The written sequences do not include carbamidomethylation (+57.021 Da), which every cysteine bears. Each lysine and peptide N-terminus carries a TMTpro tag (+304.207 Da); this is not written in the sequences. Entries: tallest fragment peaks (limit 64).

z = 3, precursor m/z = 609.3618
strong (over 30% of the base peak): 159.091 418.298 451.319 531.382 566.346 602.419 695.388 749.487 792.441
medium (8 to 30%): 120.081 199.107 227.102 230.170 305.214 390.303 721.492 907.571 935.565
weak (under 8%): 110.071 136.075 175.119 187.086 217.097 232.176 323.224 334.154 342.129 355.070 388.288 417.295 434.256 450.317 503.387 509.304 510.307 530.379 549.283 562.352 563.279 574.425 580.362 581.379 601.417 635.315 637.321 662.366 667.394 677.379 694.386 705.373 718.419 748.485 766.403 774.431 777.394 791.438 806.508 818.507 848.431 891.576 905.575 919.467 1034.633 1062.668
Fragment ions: 120.08 is imm F, 159.09 is imm W, 199.11 is internal PE-CO, 227.10 is internal PE, 305.21 is intact tag, 334.15 is internal FW, 342.13 is internal PED, 390.30 is a(1), 418.30 is b(1), 451.32 is y(1), 503.39 is a(2), 531.38 is b(2), 566.35 is y(2), 574.43 is a(3), 602.42 is b(3), 677.38 is y(3)-H2O, 695.39 is y(3), 721.49 is a(4), 749.49 is b(4), 774.43 is y(4)-H2O, 792.44 is y(4), 907.57 is a(5), 935.57 is b(5), 1034.63 is b(6)
Top hit: IIAFWVPEDK (prob. 0.99)
Mods: only the fixed ones; Monoisotopic mass: 1825.0635 Da; Error: +0.0 ppm; Share of listed intensity explained: 84%; Source protein: Eukaryotic translation initiation factor 3 subunit B (Eif3b, Q8JZQ9); Location: 467-476; Observed mass: 1825.064 Da; Peptide ends: one end was not made by the enzyme

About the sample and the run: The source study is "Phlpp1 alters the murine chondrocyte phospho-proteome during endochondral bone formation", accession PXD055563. The specimen is from Mus musculus. Conditions of this sample: material: chondrocytes; extract: total protein (unenriched); fraction: 09. Digested with trypsin. Which instrument? Orbitrap Fusion Lumos.